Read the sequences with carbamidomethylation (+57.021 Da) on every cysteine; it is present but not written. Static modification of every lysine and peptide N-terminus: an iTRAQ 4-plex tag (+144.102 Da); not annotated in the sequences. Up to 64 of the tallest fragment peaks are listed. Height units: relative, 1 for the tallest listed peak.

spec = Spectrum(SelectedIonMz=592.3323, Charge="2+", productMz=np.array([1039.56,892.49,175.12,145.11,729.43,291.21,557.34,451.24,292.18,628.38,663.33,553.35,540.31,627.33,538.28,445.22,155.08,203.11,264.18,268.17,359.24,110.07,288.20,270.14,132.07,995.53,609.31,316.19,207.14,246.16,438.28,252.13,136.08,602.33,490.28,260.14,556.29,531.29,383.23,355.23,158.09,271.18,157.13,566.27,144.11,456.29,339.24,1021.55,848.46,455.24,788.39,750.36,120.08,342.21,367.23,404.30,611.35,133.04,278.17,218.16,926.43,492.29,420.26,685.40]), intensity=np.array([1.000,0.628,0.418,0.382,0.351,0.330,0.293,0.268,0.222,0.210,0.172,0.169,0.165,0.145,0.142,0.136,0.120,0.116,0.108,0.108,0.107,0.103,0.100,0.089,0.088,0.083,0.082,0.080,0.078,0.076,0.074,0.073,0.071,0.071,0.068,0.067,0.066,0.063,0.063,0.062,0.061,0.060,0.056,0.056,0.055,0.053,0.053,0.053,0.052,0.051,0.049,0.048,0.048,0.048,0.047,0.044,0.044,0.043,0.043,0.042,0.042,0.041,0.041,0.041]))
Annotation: [(175.12, "y1"), (359.24, "y3"), (557.34, "y5"), (628.38, "y6"), (729.43, "y7"), (892.49, "y8"), (292.18, "b1"), (455.24, "b2"), (556.29, "b3"), (627.33, "b4"), (158.09, "y1-NH3"), (271.18, "y2-NH3"), (342.21, "y3-NH3"), (540.31, "y5-NH3"), (611.35, "y6-NH3"), (538.28, "b3-H2O"), (609.31, "b4-H2O"), (264.18, "a1"), (252.13, "int TAP-H2O"), (270.14, "int TAP"), (383.23, "int PTAI"), (120.08, "imm F"), (136.08, "imm Y"), (145.11, "cleaved tag")]
Top candidate: FYTAPTAIR, probability 0.99
Mods: only the fixed ones | Intensity explained: 48% | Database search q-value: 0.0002

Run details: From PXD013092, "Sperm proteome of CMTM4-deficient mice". organism=Mus musculus. Sample conditions: material: sperm; itraq mix: Cmtm4 knockout and wild type. The digesting enzyme was trypsin. Note that the instrument was Q Exactive.